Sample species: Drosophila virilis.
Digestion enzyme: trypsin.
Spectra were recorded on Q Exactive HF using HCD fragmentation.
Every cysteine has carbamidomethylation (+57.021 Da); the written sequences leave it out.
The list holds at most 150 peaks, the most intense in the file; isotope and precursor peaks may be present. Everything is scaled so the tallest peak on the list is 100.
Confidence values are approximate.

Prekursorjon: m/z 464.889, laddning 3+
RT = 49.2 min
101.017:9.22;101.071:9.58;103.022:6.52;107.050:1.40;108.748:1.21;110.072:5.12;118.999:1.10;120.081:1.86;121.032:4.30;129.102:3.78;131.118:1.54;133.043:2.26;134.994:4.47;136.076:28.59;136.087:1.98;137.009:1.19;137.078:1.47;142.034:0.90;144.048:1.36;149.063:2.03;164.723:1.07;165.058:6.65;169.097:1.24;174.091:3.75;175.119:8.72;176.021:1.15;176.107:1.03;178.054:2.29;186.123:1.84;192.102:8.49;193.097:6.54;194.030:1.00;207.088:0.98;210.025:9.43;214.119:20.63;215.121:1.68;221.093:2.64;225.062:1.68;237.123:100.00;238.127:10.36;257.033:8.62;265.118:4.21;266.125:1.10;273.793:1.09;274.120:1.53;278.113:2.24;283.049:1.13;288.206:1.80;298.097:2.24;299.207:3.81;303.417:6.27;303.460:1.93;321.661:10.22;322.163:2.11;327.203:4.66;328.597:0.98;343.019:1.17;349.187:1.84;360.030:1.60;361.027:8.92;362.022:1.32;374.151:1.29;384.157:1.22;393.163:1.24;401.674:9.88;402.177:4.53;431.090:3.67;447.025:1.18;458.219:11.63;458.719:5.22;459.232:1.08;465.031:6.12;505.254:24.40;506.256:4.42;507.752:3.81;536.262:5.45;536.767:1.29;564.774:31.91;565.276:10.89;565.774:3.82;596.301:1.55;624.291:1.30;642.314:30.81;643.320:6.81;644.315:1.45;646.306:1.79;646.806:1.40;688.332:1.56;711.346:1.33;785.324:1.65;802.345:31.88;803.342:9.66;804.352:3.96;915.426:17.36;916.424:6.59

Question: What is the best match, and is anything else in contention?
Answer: TYGGVLCHGCLR
Estimated probability: 0.99
Not ruled out: none

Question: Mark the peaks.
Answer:
- 175.119: y1
- 288.206: y2
- 505.254: y4
- 642.314: y5
- 321.661: y5²⁺
- 802.345: y6
- 401.674: y6²⁺
- 915.426: y7
- 458.219: y7²⁺
- 507.752: y8²⁺
- 536.262: y9²⁺
- 564.774: y10²⁺
- 646.306: y11²⁺
- 265.118: b2
- 785.324: y6-NH3
- 393.163: y6-NH3²⁺
- 237.123: a2
- 193.097: internal YG-CO
- 214.119: internal GGV
- 221.093: internal YG
- 274.120: internal LC
- 278.113: internal YGG
- 298.097: internal CH
- 327.203: internal GGVL
- 110.072: immonium H
- 133.043: immonium C(cam)
- 136.076: immonium Y
- 137.078: immonium Y iso1
- 215.121: internal GGV iso1
- 238.127: a2 iso1
- 266.125: b2 iso1
- 322.163: y5²⁺ iso1
- 402.177: y6²⁺ iso1
- 458.719: y7²⁺ iso1
- 506.256: y4 iso1
- 536.767: y9²⁺ iso1
- 565.276: y10²⁺ iso1
- 565.774: y10²⁺ iso2
- 643.320: y5 iso1
- 646.806: y11²⁺ iso1
- 803.342: y6 iso1
- 804.352: y6 iso2
- 916.424: y7 iso1

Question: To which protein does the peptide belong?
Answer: Large ribosomal subunit protein eL34 (Dvir\GJ23314, B4LYT3), residues 75 to 86.

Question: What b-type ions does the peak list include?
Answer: b2.

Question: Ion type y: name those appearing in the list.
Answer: y1, y2, y4, y5, y6, y7, y8, y9, y10 and y11.